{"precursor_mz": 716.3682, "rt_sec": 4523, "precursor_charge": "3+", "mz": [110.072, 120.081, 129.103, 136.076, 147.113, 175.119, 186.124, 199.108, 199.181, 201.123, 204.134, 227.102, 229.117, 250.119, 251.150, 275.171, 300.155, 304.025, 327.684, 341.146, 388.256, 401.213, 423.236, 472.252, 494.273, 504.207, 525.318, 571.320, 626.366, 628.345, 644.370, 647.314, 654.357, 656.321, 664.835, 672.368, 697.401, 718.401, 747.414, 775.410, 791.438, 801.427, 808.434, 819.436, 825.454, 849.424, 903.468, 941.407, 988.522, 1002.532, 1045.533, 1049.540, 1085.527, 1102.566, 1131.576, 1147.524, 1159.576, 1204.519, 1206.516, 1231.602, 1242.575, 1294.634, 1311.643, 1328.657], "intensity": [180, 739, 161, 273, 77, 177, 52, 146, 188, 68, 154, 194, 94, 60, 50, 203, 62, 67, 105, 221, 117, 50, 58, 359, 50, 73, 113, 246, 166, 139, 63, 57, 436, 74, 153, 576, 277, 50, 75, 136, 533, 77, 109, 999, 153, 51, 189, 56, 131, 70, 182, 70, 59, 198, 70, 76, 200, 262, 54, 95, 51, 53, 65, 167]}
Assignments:
| m/z | ion |
|---|---|
| 110.072 | imm. H |
| 120.081 | imm. F |
| 129.103 | y1-18 |
| 136.076 | imm. Y |
| 147.113 | y1 |
| 186.124 | y2-18 |
| 199.108 | int(PE-28) |
| 201.123 | int(SI) |
| 204.134 | y2 |
| 227.102 | int(PE) |
| 229.117 | int(ID) |
| 251.150 | int(HL) |
| 275.171 | y3 |
| 327.684 | b6-18^2 |
| 341.146 | int(PEN) |
| 388.256 | y4 |
| 401.213 | b7-18^2 |
| 423.236 | int(ATHL) |
| 472.252 | b4 |
| 504.207 | int(PENY) |
| 525.318 | y5 |
| 571.320 | b5 |
| 626.366 | y6 |
| 644.370 | a6 |
| 654.357 | b6-18 |
| 656.321 | y12-17^2 |
| 664.835 | y12^2 |
| 672.368 | b6 |
| 697.401 | y7 |
| 791.438 | a7 |
| 801.427 | b7-18 |
| 808.434 | y8-17 |
| 819.436 | b7 |
| 825.454 | y8 |
| 988.522 | y9 |
| 1045.533 | b9 |
| 1102.566 | y10 |
| 1131.576 | a10 |
| 1159.576 | b10 |
| 1231.602 | y11 |
| 1311.643 | y12-17 |
| 1328.657 | y12 |
Call: RSIDVTFPENYQATHLAGK
Certainty: very high
Not ruled out: none
Modifications: none; Molecular formula: C95H147N27O30; Intensity explained: 80%; Protein match: Trigger factor (tig, A0AAI8ML35); Position in protein: 215-233; Neutral mass: 2146.083 Da

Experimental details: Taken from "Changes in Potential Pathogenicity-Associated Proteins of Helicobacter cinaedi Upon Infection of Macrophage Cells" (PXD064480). The sample comes from Helicobacter cinaedi CCUG 18818 = ATCC BAA-847. Recorded for this sample: strain: ATCC BAA-847. Proteins were cut into peptides with trypsin. The data come from Q Exactive HF.